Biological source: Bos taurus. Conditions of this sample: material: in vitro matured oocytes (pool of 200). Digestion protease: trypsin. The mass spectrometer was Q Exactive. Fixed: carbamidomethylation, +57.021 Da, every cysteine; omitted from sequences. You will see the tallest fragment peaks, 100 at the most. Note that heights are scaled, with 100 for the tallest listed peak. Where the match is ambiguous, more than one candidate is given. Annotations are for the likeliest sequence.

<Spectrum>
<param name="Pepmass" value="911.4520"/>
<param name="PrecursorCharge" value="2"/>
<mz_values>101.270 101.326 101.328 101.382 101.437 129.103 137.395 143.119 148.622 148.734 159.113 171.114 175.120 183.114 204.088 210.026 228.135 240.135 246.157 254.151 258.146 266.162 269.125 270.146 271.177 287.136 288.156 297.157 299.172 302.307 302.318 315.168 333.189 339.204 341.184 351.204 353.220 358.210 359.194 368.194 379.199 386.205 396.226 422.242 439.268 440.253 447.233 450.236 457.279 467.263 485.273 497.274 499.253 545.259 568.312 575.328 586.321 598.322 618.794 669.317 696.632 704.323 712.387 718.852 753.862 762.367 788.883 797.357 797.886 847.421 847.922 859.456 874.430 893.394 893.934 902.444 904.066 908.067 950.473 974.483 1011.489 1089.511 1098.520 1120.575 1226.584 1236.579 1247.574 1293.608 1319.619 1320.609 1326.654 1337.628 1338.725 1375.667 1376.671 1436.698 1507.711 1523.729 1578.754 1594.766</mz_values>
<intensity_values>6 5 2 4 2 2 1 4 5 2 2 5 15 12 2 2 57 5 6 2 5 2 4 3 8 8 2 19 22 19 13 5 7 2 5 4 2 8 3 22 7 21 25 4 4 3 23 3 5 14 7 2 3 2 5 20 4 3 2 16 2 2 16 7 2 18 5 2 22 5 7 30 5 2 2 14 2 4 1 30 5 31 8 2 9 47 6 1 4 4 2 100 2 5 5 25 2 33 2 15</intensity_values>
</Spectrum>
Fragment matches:
175.120: y1
246.157: y2
333.189: y3
447.233: y4
575.328: y5
712.387: y6
859.456: y7
974.483: y8
1089.511: y9
545.259: y9 2+
1236.579: y10
618.794: y10 2+
1337.628: y11
669.317: y11 2+
1436.698: y12
718.852: y12 2+
1523.729: y13
762.367: y13 2+
1594.766: y14
797.886: y14 2+
847.421: y15 2+
228.135: b3
299.172: b4
386.205: b5
485.273: b6
586.321: b7
1247.574: b12
1375.667: b13
788.883: b15 2+
1319.619: y11-H2O
1320.609: y11-NH3
753.862: y13-NH3 2+
874.430: y16-NH3 2+
368.194: b5-H2O
467.263: b6-H2O
568.312: b7-H2O
271.177: a4
358.210: a5
457.279: a6
902.444: precursor-H2O 2+
143.119: AV-CO internal
171.114: AV internal
240.135: VAS-H2O internal
258.146: VAS internal
266.162: HK internal
270.146: SVT-H2O internal
288.156: SVT internal
359.194: ASVT internal
847.922: y15 2+ 13C
1376.671: b13 13C
What it could be:
#1 GAVASVTFDDFHKNSAR - secure, 99%
Bonds covered: 15 of 16
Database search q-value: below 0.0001
Source protein: Major vault protein (MVP, Q3SYU9)
Location: 581-597
Precursor neutral mass: 1820.889 Da
Order taken from the database: G1-A2